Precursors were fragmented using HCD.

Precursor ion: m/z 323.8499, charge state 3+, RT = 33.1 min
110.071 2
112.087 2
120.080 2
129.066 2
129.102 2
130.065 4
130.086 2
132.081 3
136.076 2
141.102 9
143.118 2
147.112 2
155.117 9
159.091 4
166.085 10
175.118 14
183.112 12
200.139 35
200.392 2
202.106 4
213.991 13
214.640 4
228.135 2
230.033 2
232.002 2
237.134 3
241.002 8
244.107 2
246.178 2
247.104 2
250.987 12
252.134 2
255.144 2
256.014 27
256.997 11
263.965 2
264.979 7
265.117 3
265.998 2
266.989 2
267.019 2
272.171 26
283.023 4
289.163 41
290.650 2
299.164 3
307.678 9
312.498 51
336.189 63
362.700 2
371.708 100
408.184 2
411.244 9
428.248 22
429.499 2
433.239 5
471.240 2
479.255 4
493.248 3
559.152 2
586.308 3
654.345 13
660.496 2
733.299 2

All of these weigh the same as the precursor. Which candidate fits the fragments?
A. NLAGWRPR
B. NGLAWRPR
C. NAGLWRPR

Selected: A, NLAGWRPR. b and y ions matched: 8 for A, 5 for B and 5 for C.

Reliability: firm, 99%
Annotated peaks:
- imm(R-NH3), 112.087
- internal AG, 129.066
- imm(W), 159.091
- y1, 175.118
- a2, 200.139
- y3(2+), 214.640
- b2, 228.135
- internal GW, 244.107
- y2-NH3, 255.144
- y2, 272.171
- y4-NH3(2+), 299.164
- y4(2+), 307.678
- y5(2+), 336.189
- y6(2+), 371.708
- y3-NH3, 411.244
- y7(2+), 428.248
- y5-NH3, 654.345